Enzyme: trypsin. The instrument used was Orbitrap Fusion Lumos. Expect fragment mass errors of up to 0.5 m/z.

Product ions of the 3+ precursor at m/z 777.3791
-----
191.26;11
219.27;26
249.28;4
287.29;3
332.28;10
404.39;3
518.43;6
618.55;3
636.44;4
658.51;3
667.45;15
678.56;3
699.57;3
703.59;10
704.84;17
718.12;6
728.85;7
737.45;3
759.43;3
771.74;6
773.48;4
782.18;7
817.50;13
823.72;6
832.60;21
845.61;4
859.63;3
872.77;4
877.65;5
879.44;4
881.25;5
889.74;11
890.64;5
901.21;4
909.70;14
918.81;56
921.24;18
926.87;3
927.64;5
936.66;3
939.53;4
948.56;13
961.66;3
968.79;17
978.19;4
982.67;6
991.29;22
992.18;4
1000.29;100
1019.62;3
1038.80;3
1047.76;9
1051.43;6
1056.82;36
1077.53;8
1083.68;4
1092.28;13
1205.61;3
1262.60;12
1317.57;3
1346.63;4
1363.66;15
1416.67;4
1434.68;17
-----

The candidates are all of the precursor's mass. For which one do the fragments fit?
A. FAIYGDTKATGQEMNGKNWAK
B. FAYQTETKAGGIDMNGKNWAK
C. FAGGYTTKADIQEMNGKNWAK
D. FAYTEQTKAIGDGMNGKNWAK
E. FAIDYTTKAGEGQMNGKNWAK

Option A, FAIYGDTKATGQEMNGKNWAK.

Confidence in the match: 0.99
Peak labels: a2 191.26; b2 219.27; b3 332.28; y3 404.39; y4 518.43; b6 667.45; y6 703.59; y19 3+ 704.84; y13 2+ 718.12; y14 2+ 782.18; y7 817.50; y15 2+ 832.60; b8-NH3 879.44; y16 2+ 889.74; y17-H2O 2+ 909.70; y17 2+ 918.81; a9 939.53; y8 948.56; y18-H2O 2+ 991.29; y18 2+ 1000.29; y19-H2O 2+ 1047.76; y19 2+ 1056.82; y9 1077.53; y20 2+ 1092.28; y10 1205.61; y11 1262.60; y12 1363.66; y13 1434.68